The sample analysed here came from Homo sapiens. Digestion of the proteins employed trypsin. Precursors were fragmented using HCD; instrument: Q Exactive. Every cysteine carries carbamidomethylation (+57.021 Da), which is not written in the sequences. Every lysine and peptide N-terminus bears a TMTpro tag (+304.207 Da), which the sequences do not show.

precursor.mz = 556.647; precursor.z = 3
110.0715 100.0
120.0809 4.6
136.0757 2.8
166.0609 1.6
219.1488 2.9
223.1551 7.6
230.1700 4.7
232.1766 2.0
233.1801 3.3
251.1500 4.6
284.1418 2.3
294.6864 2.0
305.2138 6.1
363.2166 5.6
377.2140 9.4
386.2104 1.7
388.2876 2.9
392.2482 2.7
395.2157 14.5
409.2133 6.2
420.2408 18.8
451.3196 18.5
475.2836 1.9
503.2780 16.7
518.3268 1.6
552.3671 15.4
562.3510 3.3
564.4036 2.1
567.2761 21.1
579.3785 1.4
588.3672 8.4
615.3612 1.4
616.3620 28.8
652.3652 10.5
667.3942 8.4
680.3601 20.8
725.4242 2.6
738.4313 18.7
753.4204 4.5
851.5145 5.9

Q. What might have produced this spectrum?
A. DM[+15.9949]IHIADTK - confident

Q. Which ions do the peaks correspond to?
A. 110.0715 is imm. H, 223.1551 is internal IH-CO, 251.1500 is internal IH, 305.2138 is intact tag, 392.2482 is a1, 409.2133 is b4 2+, 420.2408 is b1, 451.3196 is y1, 503.2780 is b2-CH4SO, 552.3671 is y2, 567.2761 is b2, 616.3620 is b3-CH4SO, 652.3652 is a3, 667.3942 is y3, 680.3601 is b3, 738.4313 is y4, 753.4204 is b4-CH4SO, 851.5145 is y5

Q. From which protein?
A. Eukaryotic translation initiation factor 3 subunit L (EIF3L, Q9Y262), residues 526 to 534.

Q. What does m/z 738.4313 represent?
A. That peak, m/z 738.4313, is y4: the last 4 residues (ADTK), charge 1+.